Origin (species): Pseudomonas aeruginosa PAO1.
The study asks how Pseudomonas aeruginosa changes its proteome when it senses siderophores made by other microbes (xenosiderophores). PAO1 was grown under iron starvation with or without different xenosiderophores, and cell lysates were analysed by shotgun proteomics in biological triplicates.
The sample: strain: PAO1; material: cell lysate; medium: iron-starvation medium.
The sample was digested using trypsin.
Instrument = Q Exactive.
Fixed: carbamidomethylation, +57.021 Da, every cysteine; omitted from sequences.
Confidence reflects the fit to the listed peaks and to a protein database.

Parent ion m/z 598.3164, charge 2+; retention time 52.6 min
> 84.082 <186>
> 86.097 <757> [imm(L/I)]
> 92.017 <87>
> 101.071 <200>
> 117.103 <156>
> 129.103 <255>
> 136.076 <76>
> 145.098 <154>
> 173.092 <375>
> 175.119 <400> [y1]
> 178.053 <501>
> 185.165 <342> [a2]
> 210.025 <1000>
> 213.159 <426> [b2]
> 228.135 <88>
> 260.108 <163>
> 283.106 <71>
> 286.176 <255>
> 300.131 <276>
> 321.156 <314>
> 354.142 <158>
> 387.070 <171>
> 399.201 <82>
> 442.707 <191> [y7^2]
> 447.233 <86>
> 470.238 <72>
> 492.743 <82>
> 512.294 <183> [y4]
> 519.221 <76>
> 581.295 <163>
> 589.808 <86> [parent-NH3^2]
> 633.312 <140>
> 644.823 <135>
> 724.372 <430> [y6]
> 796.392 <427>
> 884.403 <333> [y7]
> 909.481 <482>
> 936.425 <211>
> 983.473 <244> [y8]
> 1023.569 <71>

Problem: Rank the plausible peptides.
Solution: VLVCPDHVTR 99%

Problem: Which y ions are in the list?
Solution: y1, y4, y6, y7 and y8.

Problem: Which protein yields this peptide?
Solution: N-acetylmuramic acid 6-phosphate phosphatase (mupP, Q9HZ62), residues 135 to 144.

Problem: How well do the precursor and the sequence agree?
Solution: From the calculated m/z, 598.3162, an error of +0.3 ppm follows.